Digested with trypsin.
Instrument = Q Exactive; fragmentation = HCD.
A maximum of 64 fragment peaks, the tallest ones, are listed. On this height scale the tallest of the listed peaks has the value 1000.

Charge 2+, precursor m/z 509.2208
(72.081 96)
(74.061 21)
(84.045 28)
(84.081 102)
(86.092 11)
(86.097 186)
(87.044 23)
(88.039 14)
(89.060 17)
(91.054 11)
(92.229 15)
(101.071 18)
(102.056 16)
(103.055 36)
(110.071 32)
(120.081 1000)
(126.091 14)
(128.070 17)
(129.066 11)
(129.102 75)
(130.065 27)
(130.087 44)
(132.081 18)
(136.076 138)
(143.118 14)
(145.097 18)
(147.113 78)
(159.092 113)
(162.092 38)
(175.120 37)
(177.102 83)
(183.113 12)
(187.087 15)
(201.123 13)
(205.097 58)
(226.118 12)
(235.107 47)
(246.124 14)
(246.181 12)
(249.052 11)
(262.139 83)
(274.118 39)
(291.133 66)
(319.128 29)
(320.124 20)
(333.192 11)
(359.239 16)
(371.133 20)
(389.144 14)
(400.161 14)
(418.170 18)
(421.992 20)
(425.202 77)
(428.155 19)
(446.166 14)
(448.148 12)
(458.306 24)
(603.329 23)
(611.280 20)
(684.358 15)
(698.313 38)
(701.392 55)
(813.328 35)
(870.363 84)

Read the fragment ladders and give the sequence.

Precursor neutral mass is 1016.427 Da (m/z 509.2208, charge state 2+).

y ions: C-terminus first, starting mass water plus a proton (19.018):
y1 147.113: +128.095 = K
y2 262.139: +115.026 = D
y3 425.202: +163.063 = Y
y4 611.280: +186.078 = W
y5 698.313: +87.033 = S
y7 870.363: +172.050 = a gap consistent with D + G
Interval from the last y ion to the full peptide (MH+): 147.07 = F

The b ladder begins at 1.007 (a proton) and is read from the N-terminus:
b2 205.097: +204.090 = a gap consistent with F + G
b3 320.124: +115.027 = D

The complement of y 870.363 lies 57.02 from b 205.097: G

Matched to FGDSWYDK, 1016.424 Da calc.

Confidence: very high
What each peak is:
immonium K-NH3	84.081
immonium D	88.039
immonium F	120.081
y1-H2O	129.102
y1-NH3	130.087
immonium Y	136.076
y1	147.113
immonium W	159.092
a2	177.102
b2-H2O	187.087
b2	205.097
SW-CO internal	246.124
y2	262.139
SW internal	274.118
b3	320.124
b4-H2O	389.144
y3	425.202
GDSW internal	446.166
y4	611.280
y5	698.313
y7	870.363